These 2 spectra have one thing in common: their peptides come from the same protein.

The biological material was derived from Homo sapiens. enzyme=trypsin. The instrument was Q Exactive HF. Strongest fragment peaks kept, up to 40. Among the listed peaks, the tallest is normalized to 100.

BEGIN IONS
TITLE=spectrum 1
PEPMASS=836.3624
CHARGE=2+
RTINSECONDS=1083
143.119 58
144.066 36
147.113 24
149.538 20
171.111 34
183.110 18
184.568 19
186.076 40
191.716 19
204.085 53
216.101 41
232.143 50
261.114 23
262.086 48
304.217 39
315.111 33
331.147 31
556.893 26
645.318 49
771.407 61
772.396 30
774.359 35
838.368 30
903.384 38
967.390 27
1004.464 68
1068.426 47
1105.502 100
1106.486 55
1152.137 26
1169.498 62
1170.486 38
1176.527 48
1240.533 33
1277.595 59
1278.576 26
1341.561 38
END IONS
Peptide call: GIC[Carbamidomethyl]TATTEEAC[Carbamidomethyl]M[Oxidation]VGR, probability 99%
Fragment assignments:
143.119,a2
171.111,b2
232.143,y2
331.147,b3
645.318,y6-CH4SO
774.359,y7-CH4SO
838.368,y7
967.390,y8
1068.426,y9
1105.502,y10-CH4SO
1169.498,y10
1176.527,y11-CH4SO
1240.533,y11
1341.561,y12

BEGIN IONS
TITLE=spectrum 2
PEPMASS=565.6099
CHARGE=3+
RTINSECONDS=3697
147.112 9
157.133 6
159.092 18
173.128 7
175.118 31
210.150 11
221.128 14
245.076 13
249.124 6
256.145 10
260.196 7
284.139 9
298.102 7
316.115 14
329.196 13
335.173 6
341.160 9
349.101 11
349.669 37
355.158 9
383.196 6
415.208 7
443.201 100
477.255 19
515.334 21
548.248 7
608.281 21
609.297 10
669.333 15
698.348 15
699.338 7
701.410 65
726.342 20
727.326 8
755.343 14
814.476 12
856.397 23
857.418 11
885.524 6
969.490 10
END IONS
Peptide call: RDGNPWLTFMGC[Carbamidomethyl]LK, probability 99%
Fragment assignments:
147.112,y1
159.092,imm W
260.196,y2
349.101,internal-MGC[Carbamidomethyl]
355.158,b6-NH3 2+
443.201,b4
477.255,y4
608.281,y5
726.342,b6
755.343,y6
856.397,y7
969.490,y8

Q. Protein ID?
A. Prostate and testis expressed protein 1 (PATE1, Q8WXA2).

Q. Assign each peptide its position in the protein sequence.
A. GICTATTEEACMVGR (65-79), RDGNPWLTFMGCLK (83-96).

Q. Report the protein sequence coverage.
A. 23% coverage, from 29 of 126 residues.